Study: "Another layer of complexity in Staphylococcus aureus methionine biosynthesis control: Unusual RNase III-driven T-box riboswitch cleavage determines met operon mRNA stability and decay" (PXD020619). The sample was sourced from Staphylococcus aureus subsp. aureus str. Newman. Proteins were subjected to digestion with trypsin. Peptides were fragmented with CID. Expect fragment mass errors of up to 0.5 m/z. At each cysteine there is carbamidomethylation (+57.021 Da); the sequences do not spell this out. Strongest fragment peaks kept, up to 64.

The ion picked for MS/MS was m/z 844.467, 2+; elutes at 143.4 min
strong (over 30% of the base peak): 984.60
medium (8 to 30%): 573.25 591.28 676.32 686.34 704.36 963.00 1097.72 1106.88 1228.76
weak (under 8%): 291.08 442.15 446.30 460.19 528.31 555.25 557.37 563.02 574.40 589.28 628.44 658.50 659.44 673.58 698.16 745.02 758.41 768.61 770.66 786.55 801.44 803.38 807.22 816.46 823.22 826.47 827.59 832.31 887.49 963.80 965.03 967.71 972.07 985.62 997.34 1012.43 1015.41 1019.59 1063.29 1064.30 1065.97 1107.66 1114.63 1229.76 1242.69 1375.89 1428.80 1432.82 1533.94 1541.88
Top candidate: GPTGFMIPTIVQWLK [near certain, 99%]
Chemical formula: C81H126N18O19S
Calculated monoisotopic mass: 1686.9167 Da
Intensity explained: 77%
Taxon: Staphylococcus aureus
Residues whose order the peaks leave open: G1-T3
Peak assignments:
442.15: b5-H2O
446.30: y3
460.19: b5
557.37: y4-NH3
573.25: b6-H2O
574.40: y4
591.28: b6
673.58: y5
676.32: a7
686.34: b7-H2O
704.36: b7
786.55: y6
801.44: b8
984.60: y8
985.62: y8 M+1
1097.72: y9
1114.63: b11
1228.76: y10
1229.76: y10 M+1
1242.69: b12
1375.89: y11
1428.80: b13
1432.82: y12
1541.88: b14